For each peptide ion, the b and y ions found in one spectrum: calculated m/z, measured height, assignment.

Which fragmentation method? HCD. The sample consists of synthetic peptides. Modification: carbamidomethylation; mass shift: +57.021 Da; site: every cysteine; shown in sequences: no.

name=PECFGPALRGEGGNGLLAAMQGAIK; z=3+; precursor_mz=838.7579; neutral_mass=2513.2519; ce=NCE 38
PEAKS
147.113   0.393 = y1
227.103   1.000 = b2
260.197   0.303 = y2
331.234   0.135 = y3
387.133   0.672 = b3
388.255   0.417 = y4
516.314   0.165 = y5
534.202   0.050 = b4
591.223   0.037 = b5
647.354   0.180 = y6
718.392   0.230 = y7
721.828   0.037 = b14^2+
750.338   0.155 = b15^2+
759.313   0.023 = b7
789.429   0.246 = y8
806.880   0.113 = b16^2+
863.422   0.057 = b17^2+
898.941   0.048 = b18^2+
902.513   0.128 = y9
962.525   0.037 = y20^2+
991.036   0.090 = y21^2+
1028.498   0.023 = b9
1064.570   0.055 = y22^2+
1072.618   0.024 = y11
1144.586   0.048 = y23^2+
1209.107   0.024 = y24^2+
END

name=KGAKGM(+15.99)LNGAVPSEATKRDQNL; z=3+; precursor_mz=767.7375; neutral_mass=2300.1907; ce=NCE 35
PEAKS
132.102   0.056 = y1
257.161   0.060 = b3
385.256   0.130 = b4
408.723   0.043 = b8^2+
437.234   0.052 = b9^2+
437.741   0.041 = y7^2+
472.753   0.224 = b10^2+
473.259   0.150 = y8^2+
522.287   0.081 = b11^2+
537.781   0.072 = y9^2+
581.297   0.079 = y10^2+
629.823   1.000 = y11^2+
645.331   0.119 = y5
679.357   0.091 = y12^2+
743.386   0.060 = y14^2+
773.426   0.135 = y6
874.474   0.233 = y7
944.498   0.271 = b10
945.511   0.313 = y8
1043.567   0.251 = b11
1074.554   0.097 = y9
1161.586   0.267 = y10
1258.639   0.951 = y11
END

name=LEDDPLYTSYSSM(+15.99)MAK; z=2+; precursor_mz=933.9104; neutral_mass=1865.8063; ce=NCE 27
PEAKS
243.134   0.344 = b2
358.161   0.119 = b3
473.188   0.380 = b4
583.258   0.127 = y5
670.290   0.258 = y6
683.325   0.082 = b6
697.820   0.498 = y12^2+
833.353   0.129 = y7
846.388   0.359 = b7
920.385   0.510 = y8
1021.433   1.000 = y9
1184.496   0.625 = y10
1394.633   0.608 = y12
1624.687   0.089 = y14
END

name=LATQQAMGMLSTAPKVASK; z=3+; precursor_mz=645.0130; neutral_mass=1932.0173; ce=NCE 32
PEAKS
147.113   0.507 = y1
185.128   0.737 = b2
234.145   0.148 = y2
286.176   0.113 = b3
305.182   0.172 = y3
315.203   0.158 = y6^2+
414.235   0.104 = b4
444.761   0.181 = y9^2+
501.303   0.129 = y10^2+
595.334   0.426 = y12^2+
629.398   0.773 = y6
660.854   0.328 = y13^2+
696.373   0.394 = y14^2+
700.435   0.361 = y7
760.402   0.198 = y15^2+
801.483   0.396 = y8
888.515   1.000 = y9
910.474   0.151 = y18^2+
1001.599   0.369 = y10
1189.661   0.336 = y12
END

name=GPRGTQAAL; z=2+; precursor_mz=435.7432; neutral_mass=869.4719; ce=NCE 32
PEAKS
132.102   0.487 = y1
155.081   0.024 = b2
203.139   0.312 = y2
235.130   0.013 = b5^2+
274.176   0.009 = y3
299.159   0.089 = b6^2+
311.183   0.055 = b3
334.677   0.123 = b7^2+
368.204   0.008 = b4
370.196   0.009 = b8^2+
469.252   0.057 = b5
597.310   0.450 = b6
668.347   1.000 = b7
739.385   0.461 = b8
END

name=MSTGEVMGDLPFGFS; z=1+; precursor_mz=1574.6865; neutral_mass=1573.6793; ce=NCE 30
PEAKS
253.118   0.043 = y2
457.208   0.041 = y4
506.192   0.185 = b5
554.261   1.000 = y5
605.260   0.303 = b6
667.345   0.255 = y6
736.300   0.081 = b7
793.322   0.035 = b8
908.349   0.285 = b9
1021.433   0.115 = b10
END

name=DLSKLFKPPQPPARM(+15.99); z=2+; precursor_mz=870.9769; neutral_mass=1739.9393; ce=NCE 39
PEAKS
166.053   0.130 = y1
229.118   0.532 = b2
316.150   0.300 = b3
444.245   0.234 = b4
455.234   0.159 = y8^2+
557.329   1.000 = b5
587.297   0.256 = y5
704.398   0.286 = b6
812.408   0.122 = y7
832.493   0.051 = b7
909.461   0.852 = y8
929.545   0.060 = b8
1037.556   0.182 = y9
1184.625   0.108 = y10
END

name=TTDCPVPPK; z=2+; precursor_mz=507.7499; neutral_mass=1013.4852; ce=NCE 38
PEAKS
147.113   0.063 = y1
203.103   0.073 = b2
244.166   0.277 = y2
318.130   0.029 = b3
341.218   1.000 = y3
349.189   0.010 = y6^2+
440.287   0.014 = y4
478.160   0.019 = b4
537.340   0.043 = y5
575.213   0.009 = b5
674.281   0.007 = b6
697.370   0.037 = y6
812.397   0.070 = y7
913.445   0.023 = y8
END

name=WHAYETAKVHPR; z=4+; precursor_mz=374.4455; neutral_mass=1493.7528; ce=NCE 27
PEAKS
136.589   0.159 = y2^2+
137.082   0.026 = y3^3+
175.119   0.216 = y1
205.119   0.083 = y3^2+
236.482   0.027 = y6^3+
254.653   0.085 = y4^2+
270.164   0.179 = y7^3+
272.172   1.000 = y2
279.627   0.008 = b4^2+
318.701   0.425 = y5^2+
324.146   0.469 = b2
354.219   0.516 = y6^2+
367.533   0.038 = y9^3+
394.672   0.012 = b6^2+
395.183   0.409 = b3
404.743   0.784 = y7^2+
409.231   0.737 = y3
436.898   0.523 = y11^3+
469.264   0.272 = y8^2+
508.299   0.833 = y4
550.796   0.158 = y9^2+
558.246   0.233 = b4
586.315   0.098 = y10^2+
636.394   0.251 = y5
687.289   0.097 = b5
707.431   0.081 = y6
788.336   0.011 = b6
808.479   0.025 = y7
END

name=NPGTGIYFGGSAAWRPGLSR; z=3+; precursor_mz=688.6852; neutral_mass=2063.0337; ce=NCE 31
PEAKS
175.119   0.076 = y1
212.103   0.217 = b2
262.151   0.005 = y2
269.124   0.062 = b3
370.172   0.070 = b4
427.194   0.040 = b5
432.257   0.006 = y4
471.767   0.011 = y8^2+
507.286   0.016 = y9^2+
529.309   0.084 = y5
540.278   0.045 = b6
550.802   0.011 = y10^2+
579.312   0.059 = y11^2+
607.823   0.396 = y12^2+
681.357   0.550 = y13^2+
703.341   0.015 = b7
762.889   1.000 = y14^2+
819.431   0.203 = y15^2+
847.942   0.543 = y16^2+
898.466   0.286 = y17^2+
926.976   0.285 = y18^2+
975.503   0.023 = y19^2+
END

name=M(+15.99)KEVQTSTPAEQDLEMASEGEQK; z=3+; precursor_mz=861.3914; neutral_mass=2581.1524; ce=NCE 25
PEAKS
147.113   0.280 = y1
590.278   0.419 = y5
673.816   0.226 = b12^2+
677.310   0.866 = y6
731.330   0.599 = b13^2+
748.347   0.766 = y7
787.872   0.380 = b14^2+
831.370   1.000 = y15^2+
852.393   0.705 = b15^2+
879.388   0.682 = y8
917.914   0.255 = b16^2+
921.435   0.972 = b8
1008.430   0.875 = y9
1121.514   0.324 = y10
1154.501   0.292 = b21^2+
1218.567   0.313 = b11
1236.541   0.318 = y11
1661.732   0.223 = y15
END

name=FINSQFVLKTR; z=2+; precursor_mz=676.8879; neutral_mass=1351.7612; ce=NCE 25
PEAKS
175.119   0.300 = y1
261.160   0.309 = b2
276.167   0.198 = y2
375.203   0.173 = b3
404.262   0.168 = y3
446.274   0.019 = y7^2+
462.235   0.070 = b4
489.790   0.049 = y8^2+
517.346   0.267 = y4
546.812   1.000 = y9^2+
590.293   0.067 = b5
603.354   0.241 = y10^2+
616.414   0.206 = y5
737.362   0.048 = b6
763.482   0.425 = y6
836.430   0.056 = b7
891.541   0.203 = y7
949.514   0.029 = b8
978.573   0.293 = y8
1077.609   0.017 = b9
1092.616   0.666 = y9
1178.657   0.023 = b10
END

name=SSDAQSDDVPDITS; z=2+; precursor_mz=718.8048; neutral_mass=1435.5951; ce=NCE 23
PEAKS
106.050   0.032 = y1
207.098   0.614 = y2
290.098   0.092 = b3
320.182   0.050 = y3
361.135   0.098 = b4
489.194   0.206 = b5
532.261   1.000 = y5
631.330   0.117 = y6
806.280   0.112 = b8
905.348   0.643 = b9
1117.428   0.176 = b11
1230.512   0.280 = b12
END